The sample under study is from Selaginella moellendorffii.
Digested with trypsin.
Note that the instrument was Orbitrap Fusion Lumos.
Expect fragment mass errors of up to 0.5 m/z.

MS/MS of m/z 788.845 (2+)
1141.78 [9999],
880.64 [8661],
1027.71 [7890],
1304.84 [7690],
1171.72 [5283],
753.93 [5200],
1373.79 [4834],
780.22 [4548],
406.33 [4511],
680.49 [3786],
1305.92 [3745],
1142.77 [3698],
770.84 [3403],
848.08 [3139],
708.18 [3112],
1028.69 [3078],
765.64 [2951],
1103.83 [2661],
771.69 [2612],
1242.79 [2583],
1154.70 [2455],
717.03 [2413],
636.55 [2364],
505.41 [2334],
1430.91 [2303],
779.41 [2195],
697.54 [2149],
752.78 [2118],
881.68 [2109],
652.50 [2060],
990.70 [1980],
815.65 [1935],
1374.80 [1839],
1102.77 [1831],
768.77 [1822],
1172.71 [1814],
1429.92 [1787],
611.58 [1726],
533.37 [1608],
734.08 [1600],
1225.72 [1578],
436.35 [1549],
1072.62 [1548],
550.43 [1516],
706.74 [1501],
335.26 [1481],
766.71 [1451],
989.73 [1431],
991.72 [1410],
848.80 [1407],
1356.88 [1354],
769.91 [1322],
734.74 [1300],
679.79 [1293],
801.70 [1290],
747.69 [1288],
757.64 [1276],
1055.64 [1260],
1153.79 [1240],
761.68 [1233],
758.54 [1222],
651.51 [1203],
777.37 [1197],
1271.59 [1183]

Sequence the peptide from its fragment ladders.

At charge 2+, a precursor m/z of 788.845 gives a neutral mass of 1575.675 Da.

Series: y; read from: C-terminus; start: water plus a proton (19.018):
y ion 335.26: +316.24 = a gap that this step does not resolve
y ion 406.33: +71.07 = A
y ion 636.55: +230.22 = a gap consistent with D + D, or E + T, or M + V
y ion 765.64: +129.09 = E
y ion 880.64: +115.00 = D
y ion 1027.71: +147.07 = F
y ion 1141.78: +114.07 = N
y ion 1304.84: +163.06 = Y
Delta (MH+ - last y): 271.84 = a gap that this step does not resolve

We read the b series from the N-terminus, starting from a proton (1.007):
b ion 436.35: +435.34 = a gap that this step does not resolve
b ion 550.43: +114.08 = N
b ion 697.54: +147.11 = F
b ion 1072.62: +375.08 = a gap that this step does not resolve
b ion 1171.72: +99.10 = V
b ion 1242.79: +71.07 = A
b ion 1373.79: +131.00 = M
b ion 1430.91: +57.12 = G
(MH+ - H2O) less the final b ion: 127.76 = K/Q

Across the two ladders, b 1072.62 to the complement of y 636.55: 131.48 = M

So far the sequence reads (271.84 Da)YNFDEMVAMG(K/Q), with masses in place of the unread parts.

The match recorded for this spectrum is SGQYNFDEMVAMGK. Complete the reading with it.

271.84: SGQ, 272.112 by calculation
Whole peptide: calculated 1575.670 Da, measured 1575.675.

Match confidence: 0.99
Annotation: 335.26 y3; 406.33 y4; 436.35 b4; 533.37 b5-NH3; 550.43 b5; 636.55 y6; 680.49 b6-NH3; 697.54 b6; 717.03 y12^2; 765.64 y7; 766.71 y7+i; 780.22 p-H2O^2; 880.64 y8; 881.68 y8+i; 1027.71 y9; 1028.69 y9+i; 1055.64 b9-NH3; 1072.62 b9; 1141.78 y10; 1142.77 y10+i; 1153.79 b10-H2O; 1154.70 b10-NH3; 1171.72 b10; 1172.71 b10+i; 1225.72 b11-NH3; 1242.79 b11; 1304.84 y11; 1305.92 y11+i; 1373.79 b12; 1374.80 b12+i; 1430.91 b13